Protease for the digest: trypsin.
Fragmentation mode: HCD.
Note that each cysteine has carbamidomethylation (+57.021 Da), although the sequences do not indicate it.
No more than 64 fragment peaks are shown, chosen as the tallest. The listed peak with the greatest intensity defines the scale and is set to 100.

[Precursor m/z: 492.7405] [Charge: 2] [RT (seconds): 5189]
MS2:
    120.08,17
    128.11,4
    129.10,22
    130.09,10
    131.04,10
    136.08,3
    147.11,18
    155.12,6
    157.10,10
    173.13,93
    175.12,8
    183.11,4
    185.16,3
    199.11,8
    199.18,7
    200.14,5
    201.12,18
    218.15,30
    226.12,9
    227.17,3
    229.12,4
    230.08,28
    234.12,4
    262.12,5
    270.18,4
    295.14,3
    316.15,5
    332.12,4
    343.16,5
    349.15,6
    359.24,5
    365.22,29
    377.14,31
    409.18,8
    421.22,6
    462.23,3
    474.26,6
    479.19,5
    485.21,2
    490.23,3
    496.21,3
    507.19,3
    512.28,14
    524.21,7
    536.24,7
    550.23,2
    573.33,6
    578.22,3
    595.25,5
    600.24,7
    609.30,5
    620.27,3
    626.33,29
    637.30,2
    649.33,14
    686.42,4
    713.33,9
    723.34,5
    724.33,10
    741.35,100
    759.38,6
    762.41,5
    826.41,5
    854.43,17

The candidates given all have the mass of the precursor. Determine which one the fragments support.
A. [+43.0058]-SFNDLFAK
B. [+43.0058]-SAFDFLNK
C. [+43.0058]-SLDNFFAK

Candidate C.

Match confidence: almost certain, 99%
Peak identities: y1+ 147.11; y2+ 218.15; y3+ 365.22; y4+ 512.28; y5+ 626.33; y6+ 741.35; y7+ 854.43; b1+ 131.04; b5+ 620.27; y1-H2O+ 129.10; y1-NH3+ 130.09; y2-H2O+ 200.14; y2-NH3+ 201.12; y5-NH3+ 609.30; y6-H2O+ 723.34; y6-NH3+ 724.33; b2-H2O+ 226.12; int(LD) 229.12; int(DN) 230.08; int(NF-CO) 234.12; int(NF) 262.12; int(FF) 295.14; int(DNF) 377.14; int(NFF) 409.18; int(LDNF) 490.23; int(DNFF) 524.21; F immonium 120.08